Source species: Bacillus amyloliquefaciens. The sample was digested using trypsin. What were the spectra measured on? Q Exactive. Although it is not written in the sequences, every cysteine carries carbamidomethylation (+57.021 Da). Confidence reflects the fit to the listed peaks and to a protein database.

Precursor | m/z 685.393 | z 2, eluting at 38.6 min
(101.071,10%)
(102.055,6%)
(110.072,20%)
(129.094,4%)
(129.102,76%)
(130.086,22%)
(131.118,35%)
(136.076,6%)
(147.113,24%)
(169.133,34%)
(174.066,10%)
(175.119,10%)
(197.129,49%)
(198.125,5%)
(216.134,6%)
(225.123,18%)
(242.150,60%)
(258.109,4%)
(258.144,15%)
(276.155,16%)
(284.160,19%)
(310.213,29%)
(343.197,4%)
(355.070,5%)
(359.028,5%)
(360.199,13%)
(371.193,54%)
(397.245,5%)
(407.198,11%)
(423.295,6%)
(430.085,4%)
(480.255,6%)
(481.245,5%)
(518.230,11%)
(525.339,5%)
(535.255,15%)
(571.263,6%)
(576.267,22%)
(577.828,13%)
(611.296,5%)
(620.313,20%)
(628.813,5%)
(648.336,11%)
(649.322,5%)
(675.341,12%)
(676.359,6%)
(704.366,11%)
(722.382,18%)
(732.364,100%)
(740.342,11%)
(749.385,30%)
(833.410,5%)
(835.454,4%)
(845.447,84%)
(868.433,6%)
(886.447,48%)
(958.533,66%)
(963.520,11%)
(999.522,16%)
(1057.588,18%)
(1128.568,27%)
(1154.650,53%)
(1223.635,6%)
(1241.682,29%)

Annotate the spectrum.
175.119: y1 +R
360.199: y4 +GAG
576.267: y6 +SE
675.341: y7 +V
732.364: y8 +G
845.447: y9 +L
958.533: y10 +I
1057.588: y11 +V
1154.650: y12 +P
577.828: y12²⁺
1241.682: y13 +S
216.134: b2 +KS
525.339: b5 +PVI
198.125: b2-H2O
258.109: internal-EGA
284.160: internal-SPV
310.213: internal-PVI
397.245: internal-SPVI
423.295: internal-PVIL
102.055: imm(E)

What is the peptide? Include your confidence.
KSPVILGVSEGAGR 99%

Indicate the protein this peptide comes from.
Fructose-bisphosphate aldolase (PV946_06670, A0A9Q3LFB4), residues 42 to 55 (other genes whose proteins hold it: 1).

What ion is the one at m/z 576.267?
The signal at m/z 576.267 is annotated y6: the last 6 residues (SEGAGR), charge 1+.

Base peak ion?
At m/z 732.364: y8, corresponding to the last 8 residues (GVSEGAGR), charge 1+.

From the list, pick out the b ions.
b2 and b5.